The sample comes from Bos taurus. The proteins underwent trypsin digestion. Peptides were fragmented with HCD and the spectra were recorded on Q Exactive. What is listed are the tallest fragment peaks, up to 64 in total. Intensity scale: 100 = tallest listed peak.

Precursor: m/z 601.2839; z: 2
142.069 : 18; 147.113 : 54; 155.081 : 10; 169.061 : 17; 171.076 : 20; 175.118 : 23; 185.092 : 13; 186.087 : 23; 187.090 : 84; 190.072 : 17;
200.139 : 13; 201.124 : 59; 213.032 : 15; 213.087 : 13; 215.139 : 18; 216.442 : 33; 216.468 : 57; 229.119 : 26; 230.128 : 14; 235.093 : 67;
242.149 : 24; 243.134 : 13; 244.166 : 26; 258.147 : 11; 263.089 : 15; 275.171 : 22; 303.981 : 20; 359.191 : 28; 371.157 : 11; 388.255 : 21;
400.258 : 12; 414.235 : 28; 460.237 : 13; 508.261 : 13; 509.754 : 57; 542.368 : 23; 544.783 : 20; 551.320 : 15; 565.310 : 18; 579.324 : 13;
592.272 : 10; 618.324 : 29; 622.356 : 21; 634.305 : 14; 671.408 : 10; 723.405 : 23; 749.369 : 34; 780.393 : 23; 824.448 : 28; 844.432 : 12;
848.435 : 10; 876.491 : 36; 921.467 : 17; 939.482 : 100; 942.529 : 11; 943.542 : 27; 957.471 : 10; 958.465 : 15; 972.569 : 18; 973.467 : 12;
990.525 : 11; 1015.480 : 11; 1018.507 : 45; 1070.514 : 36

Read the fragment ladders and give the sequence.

With m/z 601.2839 and charge 2+, the precursor has a neutral mass of 1200.553 Da.

y fragments, read from the C-terminus, starting with one water and one proton (19.018):
y1 147.113: +128.095 = K
y2 275.171: +128.058 = Q
y3 388.255: +113.084 = L/I
y4 551.320: +163.065 = Y
y5 622.356: +71.036 = A
y6 723.405: +101.049 = T
y7 824.448: +101.043 = T
y8 939.482: +115.034 = D
y9 1070.514: +131.032 = M
From the final y ion to the full peptide (MH+): 131.05 = M

The peptide that matches is MMDTTAYLQK, with a calculated mass of 1200.552 Da. The masses do not tell L from I, so that choice is not read from the ladders.

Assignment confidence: confident, 99%
Peak assignments: y1 (147.113) | a2 (235.093) | y2-NH3 (258.147) | b2 (263.089) | y2 (275.171) | y3 (388.255) | y4 (551.320) | parent-H2O 2+ (592.272) | y5 (622.356) | y6 (723.405) | y7 (824.448) | y8-H2O (921.467) | y8 (939.482) | y9 (1070.514)